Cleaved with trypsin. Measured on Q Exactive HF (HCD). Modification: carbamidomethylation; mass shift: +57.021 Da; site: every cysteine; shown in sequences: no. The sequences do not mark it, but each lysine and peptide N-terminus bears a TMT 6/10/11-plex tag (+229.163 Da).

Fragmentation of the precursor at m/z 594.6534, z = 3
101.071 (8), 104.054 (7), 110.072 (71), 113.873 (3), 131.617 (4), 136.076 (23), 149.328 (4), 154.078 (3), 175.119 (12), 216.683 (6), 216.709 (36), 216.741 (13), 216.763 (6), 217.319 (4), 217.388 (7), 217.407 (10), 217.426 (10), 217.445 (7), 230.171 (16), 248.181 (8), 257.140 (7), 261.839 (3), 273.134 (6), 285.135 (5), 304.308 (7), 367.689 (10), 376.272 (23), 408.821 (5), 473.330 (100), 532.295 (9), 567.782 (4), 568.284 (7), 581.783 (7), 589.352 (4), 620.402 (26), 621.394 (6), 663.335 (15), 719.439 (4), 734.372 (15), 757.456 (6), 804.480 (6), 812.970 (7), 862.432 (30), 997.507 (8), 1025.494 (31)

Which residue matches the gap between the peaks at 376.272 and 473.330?
It works out to 97.058, which fits proline (P) (residue mass 97.053).

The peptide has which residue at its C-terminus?
K = lysine.

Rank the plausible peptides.
SSQMAQYHFPK
Confidence: 0.99

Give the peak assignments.
y2 (473.330), Imm-H (110.072), b7 (1025.494), b6 (862.432), y3 (620.402), Imm-Y (136.076), y1 (376.272), intact tag (230.171), b5 (734.372), b4 (663.335), b3 (532.295), a7 (997.507), Imm-Q (101.071), Imm-M (104.054), int. HF-CO (257.140), b8 2+ (581.783), y4 (757.456), int. HF (285.135)

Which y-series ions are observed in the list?
y1, y2, y3 and y4.

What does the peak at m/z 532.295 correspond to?
The peak at m/z 532.295 comes from b3, that is, the first 3 residues (SSQ), charge 1+.

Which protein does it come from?
Collagen alpha-1(XVIII) chain (Col18a1, A0A8I6GLR1), residues 533 to 543.